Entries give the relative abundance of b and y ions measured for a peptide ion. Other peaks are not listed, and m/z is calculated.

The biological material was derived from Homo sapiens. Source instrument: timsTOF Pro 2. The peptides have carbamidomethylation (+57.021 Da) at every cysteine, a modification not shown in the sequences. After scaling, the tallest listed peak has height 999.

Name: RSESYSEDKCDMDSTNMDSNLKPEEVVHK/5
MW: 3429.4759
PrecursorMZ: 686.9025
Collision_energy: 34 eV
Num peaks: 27
355.66 814 b(6)^2
373.18 501 b(3)
383.24 757 y(3)
460.22 489 b(4)
482.31 469 y(4)
483.27 596 y(8)^2
539.82 571 y(9)^2
596.84 719 y(10)^2
611.35 682 y(5)
623.28 769 b(5)
640.35 917 y(11)^2
679.27 621 b(11)^2
697.87 711 y(12)^2
710.31 444 b(6)
740.39 358 y(6)
744.79 810 b(12)^2
763.39 477 y(13)^2
820.41 785 y(14)^2
837.45 691 y(7)
839.35 658 b(7)
845.82 913 b(14)^2
870.93 501 y(15)^2
896.34 999 b(15)^2
953.36 386 b(16)^2
954.38 547 b(8)
965.54 415 y(8)
1082.47 300 b(9)

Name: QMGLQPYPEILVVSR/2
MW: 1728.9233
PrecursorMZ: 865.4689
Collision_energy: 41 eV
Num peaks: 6
558.27 521 b(5)
815.50 505 y(7)
818.39 145 b(7)
912.55 999 y(8)
1075.61 285 y(9)
1300.73 559 y(11)

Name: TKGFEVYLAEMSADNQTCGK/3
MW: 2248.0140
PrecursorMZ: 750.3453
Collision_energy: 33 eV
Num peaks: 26
364.16 687 y(3)
434.24 131 b(4)
465.21 500 y(4)
469.75 807 b(8)^2
490.71 935 y(9)^2
505.27 608 b(9)^2
556.23 447 y(10)^2
563.28 518 b(5)
569.79 931 b(10)^2
593.27 477 y(5)
620.75 736 y(11)^2
635.31 999 b(11)^2
662.35 451 b(6)
678.83 575 b(12)^2
707.31 751 y(6)
771.86 368 b(14)^2
822.34 413 y(7)
825.41 293 b(7)
892.91 473 b(16)^2
893.38 372 y(8)
938.50 619 b(8)
980.41 308 y(9)
1009.54 413 b(9)
1111.45 443 y(10)
1138.58 327 b(10)
1356.65 248 b(12)

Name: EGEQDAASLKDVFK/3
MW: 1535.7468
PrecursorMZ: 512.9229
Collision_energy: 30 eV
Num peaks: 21
294.18 618 y(2)
393.25 552 y(3)
418.75 564 y(7)^2
444.17 366 b(4)
454.27 608 y(8)^2
489.78 517 y(9)^2
508.28 605 y(4)
515.25 476 b(10)^2
547.30 999 y(10)^2
559.20 381 b(5)
572.76 608 b(11)^2
611.33 32 y(11)^2
636.37 259 y(5)
701.27 221 b(7)
704.36 400 y(13)^2
749.46 580 y(6)
836.49 407 y(7)
907.52 347 y(8)
978.56 66 y(9)
1093.59 290 y(10)
1144.51 217 b(11)

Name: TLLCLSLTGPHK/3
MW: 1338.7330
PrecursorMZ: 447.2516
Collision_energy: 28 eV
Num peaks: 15
215.14 851 b(2)
284.17 444 y(2)
328.22 546 b(3)
381.22 681 y(3)
438.25 495 y(4)
488.25 474 b(4)
506.77 610 y(9)^2
539.29 906 y(5)
563.31 631 y(10)^2
601.34 398 b(5)
652.38 999 y(6)
688.37 656 b(6)
739.41 512 y(7)
852.49 504 y(8)
1012.52 428 y(9)

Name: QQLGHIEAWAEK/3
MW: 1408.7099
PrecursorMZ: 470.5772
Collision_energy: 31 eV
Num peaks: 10
347.19 999 y(3)
370.21 622 b(3)
492.25 710 y(8)^2
520.76 901 y(9)^2
533.27 606 y(4)
564.29 753 b(5)
604.31 879 y(5)
733.35 775 y(6)
846.44 726 y(7)
877.45 328 b(8)